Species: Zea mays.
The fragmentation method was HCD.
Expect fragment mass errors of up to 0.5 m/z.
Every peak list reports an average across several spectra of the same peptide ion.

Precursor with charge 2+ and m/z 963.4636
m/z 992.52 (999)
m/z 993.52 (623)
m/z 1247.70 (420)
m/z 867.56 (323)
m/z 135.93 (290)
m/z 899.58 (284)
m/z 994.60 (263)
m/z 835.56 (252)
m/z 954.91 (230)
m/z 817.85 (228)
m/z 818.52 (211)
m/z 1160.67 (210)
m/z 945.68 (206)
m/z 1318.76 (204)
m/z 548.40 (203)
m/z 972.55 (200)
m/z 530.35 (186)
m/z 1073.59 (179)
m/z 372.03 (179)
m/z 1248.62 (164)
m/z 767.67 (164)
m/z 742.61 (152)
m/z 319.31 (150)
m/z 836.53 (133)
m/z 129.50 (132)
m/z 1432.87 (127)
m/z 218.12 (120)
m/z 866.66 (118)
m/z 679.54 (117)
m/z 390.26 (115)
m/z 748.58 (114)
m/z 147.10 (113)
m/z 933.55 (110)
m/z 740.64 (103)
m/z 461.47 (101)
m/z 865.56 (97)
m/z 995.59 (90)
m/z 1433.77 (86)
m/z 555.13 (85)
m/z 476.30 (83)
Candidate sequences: {"AGYTTNASSTHSSISAATAK": "99%"}
Share of listed intensity explained: 42% | Residues whose order the peaks leave open: A1-G2, Y3-T4, S9-T10, S13-I14
Ions assigned: 147.10: y1+ | 218.12: y2+ | 319.31: y3+ | 390.26: y4+ | 461.47: y5+ | 476.30: b5-H2O+ | 530.35: y6-H2O+ | 548.40: y6+ | 679.54: b7+ | 748.58: y8+ | 767.67: y16++ | 835.56: y9+ | 899.58: y18++ | 972.55: y10+ | 1073.59: y11+ or b11-H2O+ | 1160.67: y12+ | 1247.70: y13+ | 1318.76: y14+ | 1432.87: y15+ | 1433.77: y15+ iso1